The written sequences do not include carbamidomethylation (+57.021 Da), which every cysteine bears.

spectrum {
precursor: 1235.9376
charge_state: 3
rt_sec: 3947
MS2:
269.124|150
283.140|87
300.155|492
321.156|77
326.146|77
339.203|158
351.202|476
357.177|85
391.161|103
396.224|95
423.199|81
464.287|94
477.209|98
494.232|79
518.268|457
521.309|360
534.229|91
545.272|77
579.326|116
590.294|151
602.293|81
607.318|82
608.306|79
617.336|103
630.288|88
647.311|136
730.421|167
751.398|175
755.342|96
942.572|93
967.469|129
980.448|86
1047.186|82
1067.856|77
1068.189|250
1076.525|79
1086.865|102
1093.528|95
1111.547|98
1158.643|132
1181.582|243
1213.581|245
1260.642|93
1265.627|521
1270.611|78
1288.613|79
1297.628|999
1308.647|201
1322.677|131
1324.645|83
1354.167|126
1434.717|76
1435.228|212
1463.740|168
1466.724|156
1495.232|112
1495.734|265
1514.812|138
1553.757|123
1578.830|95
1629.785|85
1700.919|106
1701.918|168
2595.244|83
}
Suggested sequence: GELFGPN[Deamidated]GPQLPAPNMLMM[Oxidation]DRIPLMSETEGLFGK as its M+1 isotope
Conf.: 85%
Alternative assignments: none close
Elemental formula: C163H258N40O50S4
Matched intensity: 57%
Backbone bonds with an ion: 13 of 33
Source protein: 3-hydroxydecanoyl-[acyl-carrier-protein] dehydratase (fabA, B6ELS3)
Residues: 19-52
Species: Aliivibrio salmonicida
Annotated peaks:
| m/z | ion |
|---|---|
| 283.140 | int. GPQ |
| 300.155 | b3 |
| 339.203 | int. PQL |
| 351.202 | y3 |
| 396.224 | int. GPQL |
| 464.287 | y4 |
| 521.309 | y5 |
| 608.306 | int. PN[Deamidated]GPQL |
| 751.398 | y7 |
| 755.342 | b8-H2O |
| 967.469 | y9 |
| 980.448 | b10-H2O |
| 1093.528 | b11-H2O |
| 1111.547 | b11 |
| 1181.582 | y21-CH4SO^2 |
| 1213.581 | y21^2 |
| 1265.627 | y23-CH4SO^2 |
| 1288.613 | y23-H2O^2 |
| 1297.628 | y23^2 |
| 1308.647 | y12 |
| 1354.167 | y24^2 |
| 1434.717 | y26-CH4SO^2 |
| 1435.228 | y26-CH4SO^2 isotope |
| 1466.724 | y26^2 |
| 1495.232 | y27^2 |
| 1495.734 | y27^2 isotope |
| 1629.785 | y30^2 |

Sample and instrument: Organism of origin: Aliivibrio salmonicida LFI1238. Sample conditions: strain: LFI1238; medium: minimal medium with 1% beta-chitin as sole carbon source; time: mid-exponential phase. Proteins were digested with trypsin. Instrument and fragmentation method: Q Exactive, HCD.